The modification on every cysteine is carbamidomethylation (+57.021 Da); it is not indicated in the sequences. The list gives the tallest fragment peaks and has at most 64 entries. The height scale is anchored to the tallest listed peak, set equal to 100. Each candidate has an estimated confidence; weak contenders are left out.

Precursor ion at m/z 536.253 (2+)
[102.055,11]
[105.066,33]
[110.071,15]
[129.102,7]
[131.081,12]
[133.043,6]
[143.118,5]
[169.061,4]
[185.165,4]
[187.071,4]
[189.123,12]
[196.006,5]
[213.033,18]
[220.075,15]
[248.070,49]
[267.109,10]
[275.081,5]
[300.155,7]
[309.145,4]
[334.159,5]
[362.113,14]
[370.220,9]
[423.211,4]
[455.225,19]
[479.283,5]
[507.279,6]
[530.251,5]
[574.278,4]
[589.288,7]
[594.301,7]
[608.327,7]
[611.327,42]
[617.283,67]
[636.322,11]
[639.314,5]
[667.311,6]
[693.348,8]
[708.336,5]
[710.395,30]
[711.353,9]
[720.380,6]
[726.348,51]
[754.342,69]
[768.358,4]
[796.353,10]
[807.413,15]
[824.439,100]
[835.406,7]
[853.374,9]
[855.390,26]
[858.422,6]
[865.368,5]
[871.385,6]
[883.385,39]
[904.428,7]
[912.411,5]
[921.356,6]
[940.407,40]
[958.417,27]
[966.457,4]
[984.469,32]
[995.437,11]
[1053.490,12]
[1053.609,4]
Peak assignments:
  102.055 immonium E
  110.071 immonium H
  133.043 immonium C(cam)
  169.061 int(EG-H2O)
  187.071 int(EG)
  189.123 y2
  220.075 a2
  248.070 b2
  267.109 int(HE)
  275.081 int(CN)
  300.155 y3-H2O
  309.145 b5^2
  362.113 b3
  370.220 int(NVR)
  423.211 int(RHE)
  455.225 y4
  507.279 int(NVRH)
  530.251 int(CNVR)
  589.288 a5
  594.301 y5-NH3
  611.327 y5
  617.283 b5
  710.395 y6
  726.348 a6
  754.342 b6
  807.413 y7-NH3
  824.439 y7
  855.390 a7
  865.368 b7-H2O
  883.385 b7
  912.411 a8
  940.407 b8
  966.457 y8-H2O
  984.469 y8
First choice: SCNVRHEGL (prob. 0.99)
PTMs: only the fixed ones; Chemical formula: C42H70N16O15S; Theoretical neutral mass: 1070.4927 Da; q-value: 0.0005; Precursor neutral mass: 1070.491 Da; Order not fixed by the main ion series: none

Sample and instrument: Organism of origin: Caenorhabditis elegans. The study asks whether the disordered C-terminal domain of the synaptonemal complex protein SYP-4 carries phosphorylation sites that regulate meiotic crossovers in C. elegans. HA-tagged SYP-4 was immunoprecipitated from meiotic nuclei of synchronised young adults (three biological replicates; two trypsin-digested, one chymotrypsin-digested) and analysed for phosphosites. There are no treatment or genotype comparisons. Enzyme: chymotrypsin.